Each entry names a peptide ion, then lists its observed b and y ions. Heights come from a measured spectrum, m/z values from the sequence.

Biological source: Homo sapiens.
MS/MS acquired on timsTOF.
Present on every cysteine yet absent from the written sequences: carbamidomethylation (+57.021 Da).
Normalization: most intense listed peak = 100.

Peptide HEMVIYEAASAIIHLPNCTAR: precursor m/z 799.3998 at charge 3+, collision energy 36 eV
718.330	59	y6+
773.365	100	b6+
783.393	45	b14++
893.949	68	y16++
950.491	76	y17++
968.473	30	y8+
1000.025	75	y18++
1044.482	69	b9+
1130.067	58	y20++
1202.551	36	b11+

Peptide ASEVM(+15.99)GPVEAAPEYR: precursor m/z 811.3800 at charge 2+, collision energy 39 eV
288.119	61	b3+
387.187	67	b4+
534.223	100	b5+
564.278	49	y4+
591.244	97	b6+
635.315	34	y5+
706.352	100	y6+
835.394	67	y7+
1031.516	63	y9+
1088.537	71	y10+
1235.573	59	y11+
1334.641	57	y12+

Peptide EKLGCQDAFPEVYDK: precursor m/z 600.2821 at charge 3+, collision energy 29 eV
375.687	69	y6++
425.203	100	y3+
449.221	85	y7++
451.705	40	b8++
524.271	48	y4+
653.314	31	y5+
686.298	68	y11++
716.340	20	b6+
750.367	41	y6+
771.351	31	y13++
831.367	91	b7+
897.435	29	y7+
902.404	93	b8+
1049.472	15	b9+
1083.499	57	y9+

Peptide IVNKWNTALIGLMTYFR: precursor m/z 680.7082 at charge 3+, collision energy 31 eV
464.256	51	b8++
520.798	100	b9++
586.298	61	y4+
717.339	27	y5+
887.444	52	y7+
927.505	8	b8+
1000.528	41	y8+
1040.589	8	b9+
1113.613	28	y9+
1184.650	56	y10+
1210.694	31	b11+